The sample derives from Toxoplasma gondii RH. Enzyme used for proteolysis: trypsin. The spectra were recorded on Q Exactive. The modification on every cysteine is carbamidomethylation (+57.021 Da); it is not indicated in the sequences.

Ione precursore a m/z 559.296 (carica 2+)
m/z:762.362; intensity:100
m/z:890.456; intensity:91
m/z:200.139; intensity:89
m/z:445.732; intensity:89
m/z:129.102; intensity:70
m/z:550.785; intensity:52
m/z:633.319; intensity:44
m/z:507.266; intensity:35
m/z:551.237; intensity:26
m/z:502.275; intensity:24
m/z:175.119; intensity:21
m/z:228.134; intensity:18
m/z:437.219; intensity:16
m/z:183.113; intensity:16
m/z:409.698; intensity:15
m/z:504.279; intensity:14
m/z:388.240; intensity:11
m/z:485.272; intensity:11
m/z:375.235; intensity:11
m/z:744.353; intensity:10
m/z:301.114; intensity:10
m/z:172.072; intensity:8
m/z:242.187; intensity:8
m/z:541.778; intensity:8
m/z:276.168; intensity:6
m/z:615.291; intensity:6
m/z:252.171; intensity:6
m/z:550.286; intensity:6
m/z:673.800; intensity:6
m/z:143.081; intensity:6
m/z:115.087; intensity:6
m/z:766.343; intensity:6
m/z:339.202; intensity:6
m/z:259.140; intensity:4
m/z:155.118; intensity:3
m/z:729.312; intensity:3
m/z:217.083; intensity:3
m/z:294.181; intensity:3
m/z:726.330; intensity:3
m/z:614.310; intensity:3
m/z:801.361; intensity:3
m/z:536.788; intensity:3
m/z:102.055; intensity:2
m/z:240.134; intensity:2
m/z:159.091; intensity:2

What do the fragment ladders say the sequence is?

For precursor m/z 559.296 and charge 2+: neutral mass 1116.577 Da.

y ions in order from the C-terminus, measured from water plus a proton (19.018):
y1 175.119: +156.101 = R
y2 276.168: +101.049 = T
y3 375.235: +99.067 = V
y4 504.279: +129.044 = E
y5 633.319: +129.040 = E
y6 762.362: +129.043 = E
y7 890.456: +128.094 = K
Difference between MH+ and the last y ion: 227.13 = a gap (could be A + R, or L/I + N, or Q + V, in either order)

The b series is read from the N-terminus and starts from a proton (1.007):
b2 228.134: +227.127 = a gap (could be A + R, or L/I + N, or Q + V, in either order)
b4 485.272: +257.138 = a gap (could be E + K, or R + T, in either order)
b5 614.310: +129.038 = E

Putting the steps together: [227.127]KEEEVTR. This is not a full sequence.

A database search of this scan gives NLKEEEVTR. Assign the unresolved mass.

The gap of 227.127 is NL, calculated 227.127.
The whole peptide comes to 1116.578 Da, against 1116.577 measured.

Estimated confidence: confident
What each peak is:
  175.119 y1
  276.168 y2
  375.235 y3
  504.279 y4
  633.319 y5
  762.362 y6
  890.456 y7
  445.732 y7²⁺
  502.275 y8²⁺
  228.134 b2
  485.272 b4
  614.310 b5
  259.140 y2-NH3
  744.353 y6-H2O
  437.219 y7-NH3²⁺
  339.202 b3-NH3
  726.330 b6-NH3
  200.139 a2
  550.286 p-H2O²⁺
  550.785 p-NH3²⁺
  242.187 LK internal
  102.055 imm. E